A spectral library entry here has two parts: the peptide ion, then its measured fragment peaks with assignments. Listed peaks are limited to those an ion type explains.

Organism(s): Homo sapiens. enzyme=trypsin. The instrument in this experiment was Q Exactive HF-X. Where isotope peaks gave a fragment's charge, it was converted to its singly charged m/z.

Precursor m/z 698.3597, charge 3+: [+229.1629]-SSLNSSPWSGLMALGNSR
104.053,14 <M immonium>
112.087,6 <R-NH3 immonium>
158.092,9 <y1-NH3+>
159.092,23 <W immonium>
175.119,28 <y1+>
200.139,10 <int(LN-CO)>
203.085,5 <int(MA)>
228.135,12 <int(LN)>
230.170,60 <tag ion>
245.124,8 <y2-NH3+>
256.144,55 <int(PW-CO)>
262.151,8 <y2+>
284.139,43 <int(PW)>
316.167,6 <int(LMA)>
317.202,10 <b1+>
353.161,8 <int(SPW-H2O)>
359.167,7 <y3-NH3+>
371.171,12 <int(SPW)>
404.234,30 <b2+>
416.189,11 <y4-NH3+>
428.192,5 <int(PWSG)>
433.215,54 <y4+>
489.322,13 <a3+>
517.318,46 <b3+>
529.273,11 <y5-NH3+>
546.299,46 <y5+>
617.337,63 <y6+>
631.362,72 <b4+>
690.399,15 <a5+>
700.383,44 <b5-H2O+>
718.393,60 <b5+>
748.377,68 <y7+>
777.431,37 <a6+>
787.415,81 <b6-H2O+>
805.426,100 <b6+>
861.461,17 <y8+>
884.467,6 <b7-H2O+>
918.482,60 <y9+>
987.500,6 <y10-H2O+>
1005.514,85 <y10+>
1071.538,10 <b8-NH3+>
1088.556,5 <b8+>
1191.592,26 <y11+>
1214.601,16 <b10-H2O+>
1232.611,11 <b10+>
1288.644,22 <y12+>
Confidence: confident, 99%